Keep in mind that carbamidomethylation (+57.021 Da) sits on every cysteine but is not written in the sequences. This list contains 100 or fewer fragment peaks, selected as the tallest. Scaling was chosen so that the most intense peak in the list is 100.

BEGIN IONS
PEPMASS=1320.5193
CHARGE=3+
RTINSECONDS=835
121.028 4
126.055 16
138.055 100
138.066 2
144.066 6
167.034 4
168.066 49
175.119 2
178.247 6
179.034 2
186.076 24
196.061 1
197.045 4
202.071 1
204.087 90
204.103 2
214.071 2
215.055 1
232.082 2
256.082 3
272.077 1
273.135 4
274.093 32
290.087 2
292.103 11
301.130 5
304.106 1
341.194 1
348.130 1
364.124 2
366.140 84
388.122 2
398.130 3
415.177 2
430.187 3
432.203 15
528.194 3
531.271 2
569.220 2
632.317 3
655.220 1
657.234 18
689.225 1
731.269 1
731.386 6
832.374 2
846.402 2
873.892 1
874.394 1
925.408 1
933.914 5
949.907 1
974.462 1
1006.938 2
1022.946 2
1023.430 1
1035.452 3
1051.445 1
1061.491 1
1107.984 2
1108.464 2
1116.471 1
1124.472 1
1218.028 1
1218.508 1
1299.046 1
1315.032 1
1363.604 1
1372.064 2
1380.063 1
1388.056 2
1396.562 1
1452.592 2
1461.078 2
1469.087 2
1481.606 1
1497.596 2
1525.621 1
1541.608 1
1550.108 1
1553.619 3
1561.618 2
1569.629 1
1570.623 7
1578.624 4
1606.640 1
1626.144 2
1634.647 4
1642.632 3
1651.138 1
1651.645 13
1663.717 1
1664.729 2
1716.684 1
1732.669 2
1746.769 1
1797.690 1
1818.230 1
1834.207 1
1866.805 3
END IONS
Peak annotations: 175.119 [y1+ +R] | 432.203 [y3+ +PC] | 531.271 [y4+ +V] | 632.317 [y5+ +T] | 731.386 [y6+ +V] | 846.402 [y7+ +D] | 974.462 [y8+ +Q] | 1061.491 [y9+ +S] | 1363.604 [y12+ +TNS] | 301.130 [b2+ +HY] | 415.177 [y3-NH3+] | 1116.471 [b10-NH3+] | 273.135 [a2+] | 138.055 [ox HexNAc fragment] | 144.066 [ox HexNAc fragment] | 168.066 [ox HexNAc-2H2O] | 186.076 [ox HexNAc-H2O] | 204.087 [ox HexNAc] | 366.140 [ox HexHexNAc] | 528.194 [ox Hex2HexNAc] | 832.374 [Y0++] | 933.914 [Y1++] | 1006.938 [Y1+Fuc++] | 1035.452 [Y2++] | 1866.805 [Y1+]
Ranking:
1. HYTNSSQDVTVPCR plus an N-glycan near 2296 Da; its composition is open | 0.90
Precursor neutral mass: 3958.536 Da

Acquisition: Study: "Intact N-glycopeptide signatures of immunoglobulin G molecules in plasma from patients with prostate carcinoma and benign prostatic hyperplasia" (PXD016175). Taxon: Homo sapiens. Sample details: material: blood plasma, purified IgG; clinical group: prostate carcinoma; extract: HILIC N-glycopeptide enrichment. Protease for the digest: trypsin. Acquisition: HCD on Orbitrap Fusion Lumos.